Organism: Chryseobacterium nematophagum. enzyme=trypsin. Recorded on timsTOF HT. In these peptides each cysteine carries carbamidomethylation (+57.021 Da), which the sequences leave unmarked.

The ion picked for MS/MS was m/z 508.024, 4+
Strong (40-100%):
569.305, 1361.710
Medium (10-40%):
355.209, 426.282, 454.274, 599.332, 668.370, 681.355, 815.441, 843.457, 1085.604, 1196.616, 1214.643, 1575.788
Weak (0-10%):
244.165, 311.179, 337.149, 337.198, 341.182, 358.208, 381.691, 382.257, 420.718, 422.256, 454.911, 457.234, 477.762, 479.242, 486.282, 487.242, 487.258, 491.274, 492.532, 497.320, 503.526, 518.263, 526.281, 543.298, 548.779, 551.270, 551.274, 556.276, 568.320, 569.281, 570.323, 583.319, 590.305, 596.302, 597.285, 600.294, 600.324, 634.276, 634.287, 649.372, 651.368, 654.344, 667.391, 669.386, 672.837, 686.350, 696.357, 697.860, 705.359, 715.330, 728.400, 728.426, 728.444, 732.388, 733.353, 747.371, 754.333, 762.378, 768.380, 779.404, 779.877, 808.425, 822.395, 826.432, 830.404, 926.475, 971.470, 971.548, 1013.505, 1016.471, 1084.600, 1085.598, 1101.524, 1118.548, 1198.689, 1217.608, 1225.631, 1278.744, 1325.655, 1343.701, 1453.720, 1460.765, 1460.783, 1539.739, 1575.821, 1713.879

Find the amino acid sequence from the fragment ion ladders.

The precursor at m/z 508.024, charge 4+, has a neutral mass of 2028.067 Da.

Reading from the C-terminal end, the y series starts at water plus a proton (19.018):
y2 244.165: +225.147 = tentatively K + P, order unknown
y3 358.208: +114.043 = N
y4 487.258: +129.050 = E
y5 600.324: +113.066 = L/I
y6 728.426: +128.102 = K
y7 843.457: +115.031 = a mass that would fit D
y8 971.548: +128.091 = K
y9 1085.598: +114.050 = N
y10 1214.643: +129.045 = E
y11 1361.710: +147.067 = F
y12 1460.783: +99.073 = V
What is left from the last y ion to MH+: 568.29 = an unresolved gap

b-ion ladder, read starting at the N-terminus, from a single proton (1.007):
b? 355.209: +354.202 = an unresolved gap
b? 454.274: +99.065 = V
b? 569.305: +115.031 = a mass that would fit D
b? 668.370: +99.065 = V
b? 815.441: +147.071 = F

The steps fix (354.202 Da)V(115.031 Da)VFENK(115.031 Da)KLEN(225.147 Da), where a mass stands for residues that they leave open. Leu and Ile weigh the same, so both are written L.

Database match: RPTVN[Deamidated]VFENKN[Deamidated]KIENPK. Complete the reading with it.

RPT weighs 354.202, for the gap of 354.202.
N[Deamidated] weighs 115.027, for the gap of 115.031.
N[Deamidated] weighs 115.027, for the gap of 115.031.
PK weighs 225.148, for the gap of 225.147.
Total: 2028.064 Da calculated, 2028.067 Da from the precursor.

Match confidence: confident, 98%
Peaks accounted for:
y(2): 244.165
b(3)-H2O: 337.198
y(3)-NH3: 341.182
b(3): 355.209
y(3): 358.208
a(4): 426.282
b(4): 454.274
y(8)-NH3++: 477.762
y(8)++: 486.282
y(4): 487.258
parent-H2O++++: 503.526
y(9)++: 543.298
b(5): 569.305
y(5)-NH3: 583.319
y(5): 600.324
b(6): 668.370
y(11)-NH3++: 672.837
y(11)++: 681.355
y(6): 728.426
y(13)-H2O++: 779.404
y(13)-NH3++: 779.877
b(7): 815.441
y(7)-NH3: 826.432
y(7): 843.457
b(8)-H2O: 926.475
y(8): 971.548
y(9): 1085.598
y(10)-H2O: 1196.616
y(10): 1214.643
y(11)-H2O: 1343.701
y(11): 1361.710
y(12): 1460.783
y(13): 1575.788